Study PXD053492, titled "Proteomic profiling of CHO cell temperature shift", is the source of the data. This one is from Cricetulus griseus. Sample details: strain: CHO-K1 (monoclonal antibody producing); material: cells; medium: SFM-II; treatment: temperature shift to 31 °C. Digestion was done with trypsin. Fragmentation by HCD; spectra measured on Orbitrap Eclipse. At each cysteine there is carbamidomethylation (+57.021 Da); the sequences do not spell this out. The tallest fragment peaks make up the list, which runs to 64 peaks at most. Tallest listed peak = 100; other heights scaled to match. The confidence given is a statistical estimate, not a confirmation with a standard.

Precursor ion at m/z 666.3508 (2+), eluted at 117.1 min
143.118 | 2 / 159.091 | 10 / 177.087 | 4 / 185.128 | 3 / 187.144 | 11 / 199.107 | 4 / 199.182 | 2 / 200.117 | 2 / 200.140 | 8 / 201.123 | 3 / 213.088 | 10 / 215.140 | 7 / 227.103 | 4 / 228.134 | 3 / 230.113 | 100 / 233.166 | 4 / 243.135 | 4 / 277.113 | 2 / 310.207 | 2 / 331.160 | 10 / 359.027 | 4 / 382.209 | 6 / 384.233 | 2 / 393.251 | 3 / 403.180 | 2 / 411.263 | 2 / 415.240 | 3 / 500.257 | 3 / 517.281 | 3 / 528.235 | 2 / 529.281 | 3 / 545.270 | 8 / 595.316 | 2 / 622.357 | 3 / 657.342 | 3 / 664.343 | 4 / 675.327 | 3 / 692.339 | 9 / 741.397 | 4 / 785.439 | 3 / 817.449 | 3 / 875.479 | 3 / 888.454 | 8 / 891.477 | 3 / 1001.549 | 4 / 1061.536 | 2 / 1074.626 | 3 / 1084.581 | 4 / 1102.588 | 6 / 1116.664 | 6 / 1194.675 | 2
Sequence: FPGINYPVLTPN
Estimated confidence: very high
PTMs: none; Elemental formula: C64H94N14O17; Calculated mass: 1330.6921 Da; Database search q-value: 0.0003; Order taken from the database: F1-I4, P7-V8, P11-N12
Peak assignments:
m/z 230.113: y2+
m/z 331.160: y3+
m/z 415.240: b4+
m/z 529.281: b5+
m/z 692.339: b6+
m/z 888.454: b8+
m/z 1001.549: b9+
m/z 1102.588: b10+
m/z 213.088: y2-NH3+
m/z 622.357: y6-H2O+
m/z 1084.581: b10-H2O+
m/z 664.343: a6+
m/z 657.342: precursor-H2O++
m/z 187.144: LT-CO internal
m/z 199.107: TP internal
m/z 200.140: IN-CO internal
m/z 215.140: LT internal
m/z 228.134: IN internal
m/z 382.209: PGIN internal
m/z 411.263: PVLT internal
m/z 545.270: PGINY internal